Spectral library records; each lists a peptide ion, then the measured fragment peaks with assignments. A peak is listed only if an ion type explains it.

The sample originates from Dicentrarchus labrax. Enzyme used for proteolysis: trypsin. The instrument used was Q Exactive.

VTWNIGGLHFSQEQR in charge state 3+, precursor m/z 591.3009
159.092 100 imm W
171.113 7 IG internal
173.128 56 a2
175.119 29 y1
183.113 13 b2-H2O
200.139 19 NI-CO internal
201.123 30 b2
228.134 22 NI internal
260.139 19 TW-CO internal
288.134 17 TW internal
301.129 27 WN internal
303.177 29 y2
365.193 8 GGLH internal
369.192 6 b3-H2O
402.177 13 TWN internal
432.220 7 y3
466.223 17 y7²⁺
560.279 10 y4
579.786 29 y10²⁺
636.328 15 y11²⁺
647.310 55 y5
693.349 17 y12²⁺
777.878 6 y13-NH3²⁺
778.379 6 y13-NH3²⁺ isotope
786.387 9 y13²⁺
794.378 71 y6
931.437 44 y7
1101.548 13 y9
1158.564 53 y10
1271.641 7 y11
1272.653 8 y11 isotope
Estimated probability: 0.99

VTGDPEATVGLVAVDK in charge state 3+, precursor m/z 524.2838
129.102 33 y1-H2O
130.086 12 y1-NH3
143.118 19 GL-CO internal
147.113 25 y1
157.097 10 VG internal
171.113 19 GL internal
173.129 49 a2
183.113 10 b2-H2O
199.108 10 PE-CO internal
201.124 35 b2
227.103 33 PE internal
240.134 19 b3-H2O
244.129 10 y2-H2O
258.145 18 b3
262.140 47 y2
270.181 35 VGL internal
274.104 11 TGD internal
298.140 40 PEA internal
341.218 37 GLVA internal
361.209 30 y3
371.229 9 TVGL internal
373.172 10 b4
432.246 51 y4
470.225 9 b5
531.314 34 y5
599.267 20 b6
644.398 12 y6
670.305 20 b7
701.420 100 y7
753.341 30 b8-H2O
771.352 18 b8
800.486 22 y8
Estimated probability: 0.99

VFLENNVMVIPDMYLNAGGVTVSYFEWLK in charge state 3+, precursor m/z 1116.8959
231.116 10 VM internal
243.134 11 LE internal
247.144 27 b2
260.197 22 y2
277.118 9 FE internal
316.131 10 EW internal
326.171 11 IPD internal
328.162 16 NNV internal
344.128 55 PDM internal
398.172 11 SYF internal
440.180 11 YFE internal
446.276 38 y3
457.206 12 ENNV internal
489.270 12 b4
507.190 40 PDMY internal
575.319 33 y4
620.273 33 PDMYL internal
700.329 31 b6-NH3
717.357 32 b6
722.387 35 y5
734.316 15 PDMYLN internal
799.399 32 b7-NH3
816.424 32 b7
885.452 30 y6
930.440 28 b8-NH3
947.466 31 b8
972.483 69 y7
1029.502 34 b9-NH3
1046.536 45 b9
1071.547 22 y8
1142.594 20 b10-NH3
1159.617 41 b10
1172.601 95 y9
1271.671 21 y10
1328.687 25 y11
1329.690 28 y11 isotope
1385.711 100 y12
1456.745 36 y13
1570.790 54 y14
1683.874 14 y15
Estimated probability: 0.99